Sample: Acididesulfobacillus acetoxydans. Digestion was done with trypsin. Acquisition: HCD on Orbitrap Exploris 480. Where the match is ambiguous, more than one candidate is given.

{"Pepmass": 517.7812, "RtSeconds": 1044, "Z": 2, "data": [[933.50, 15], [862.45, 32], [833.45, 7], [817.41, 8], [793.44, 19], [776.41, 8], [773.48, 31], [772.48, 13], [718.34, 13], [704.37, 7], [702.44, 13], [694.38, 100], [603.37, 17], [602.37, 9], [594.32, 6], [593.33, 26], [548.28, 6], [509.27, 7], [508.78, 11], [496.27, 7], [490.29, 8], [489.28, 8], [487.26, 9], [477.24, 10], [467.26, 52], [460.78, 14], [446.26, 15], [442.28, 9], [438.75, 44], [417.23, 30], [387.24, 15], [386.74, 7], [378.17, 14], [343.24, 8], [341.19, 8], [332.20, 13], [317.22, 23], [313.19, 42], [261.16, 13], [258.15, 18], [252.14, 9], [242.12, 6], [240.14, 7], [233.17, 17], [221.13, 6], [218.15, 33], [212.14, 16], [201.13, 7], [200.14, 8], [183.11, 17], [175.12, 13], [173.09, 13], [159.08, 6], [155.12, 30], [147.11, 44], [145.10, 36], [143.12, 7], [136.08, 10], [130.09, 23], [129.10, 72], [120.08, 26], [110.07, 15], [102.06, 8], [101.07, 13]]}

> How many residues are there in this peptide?
The peptide is 10 residues long.

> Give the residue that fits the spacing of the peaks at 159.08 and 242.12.
Peak-to-peak difference 83.04; matches threonine (T) with dehydration, residue mass 83.04.

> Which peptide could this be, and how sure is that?
TGT[Dehydrated]VTFEVAK (good, 90%)

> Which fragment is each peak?
imm(E) 102.06
imm(F) 120.08
y1-H2O 129.10
y1-NH3 130.09
y1 147.11
internal T[Dehydrated]V-CO 155.12
b2 159.08
internal T[Dehydrated]V 183.11
y2-H2O 200.14
y2-NH3 201.13
y2 218.15
internal GT[Dehydrated]V 240.14
b3 242.12
a4 313.19
y3 317.22
b4 341.19
internal TFE 378.17
y8^2 438.75
y4 446.26
y9^2 467.26
internal VTFE 477.24
prec-H2O^2 508.78
prec-NH3^2 509.27
y5 593.33
y6 694.38
b7 718.34
y7 793.44
b8 817.41
y9 933.50

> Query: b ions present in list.
b2, b3, b4, b7 and b8.

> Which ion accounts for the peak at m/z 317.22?
The peak at m/z 317.22 is assigned to y3, which represents the last 3 residues (VAK), charge 1+.